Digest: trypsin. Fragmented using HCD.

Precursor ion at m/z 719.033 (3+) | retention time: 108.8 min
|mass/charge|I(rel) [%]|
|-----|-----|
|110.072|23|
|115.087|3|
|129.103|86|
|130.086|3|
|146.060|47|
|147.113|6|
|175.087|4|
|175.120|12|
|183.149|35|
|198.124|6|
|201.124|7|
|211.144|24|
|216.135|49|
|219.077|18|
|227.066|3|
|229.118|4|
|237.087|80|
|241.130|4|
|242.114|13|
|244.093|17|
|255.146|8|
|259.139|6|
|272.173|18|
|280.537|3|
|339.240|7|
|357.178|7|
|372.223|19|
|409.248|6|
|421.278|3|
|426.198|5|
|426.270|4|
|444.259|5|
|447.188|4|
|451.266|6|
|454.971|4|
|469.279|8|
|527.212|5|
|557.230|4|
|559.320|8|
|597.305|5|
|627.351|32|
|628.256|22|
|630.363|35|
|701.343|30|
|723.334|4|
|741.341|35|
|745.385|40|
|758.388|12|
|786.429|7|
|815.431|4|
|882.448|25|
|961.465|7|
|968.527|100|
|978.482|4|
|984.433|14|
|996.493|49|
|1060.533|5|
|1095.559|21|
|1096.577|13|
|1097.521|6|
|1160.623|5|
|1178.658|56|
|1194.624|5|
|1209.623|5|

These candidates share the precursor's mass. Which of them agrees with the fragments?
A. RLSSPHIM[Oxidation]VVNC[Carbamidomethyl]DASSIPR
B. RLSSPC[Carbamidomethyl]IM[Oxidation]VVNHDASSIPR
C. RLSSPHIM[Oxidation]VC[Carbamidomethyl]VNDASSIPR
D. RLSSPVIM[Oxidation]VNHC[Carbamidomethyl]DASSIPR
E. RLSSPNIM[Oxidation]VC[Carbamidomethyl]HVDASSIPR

Chosen: B (RLSSPC[Carbamidomethyl]IM[Oxidation]VVNHDASSIPR). Matched b and y ion counts: 6 for A, 13 for B, 6 for C, 6 for D and 6 for E.

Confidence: 0.99
Fragment annotation: 996.493 y_9 | 745.385 y_7 | 630.363 y_6 | 701.343 b_6 | 882.448 y_8 | 110.072 imm H | 1095.559 y_10 | 272.173 y_2 | 175.120 y_1 | 559.320 y_5 | 255.146 y_2-NH3 | 961.465 b_8 | 444.259 b_4 | 1194.624 y_11 | 1060.533 b_9 | 978.482 y_9-H2O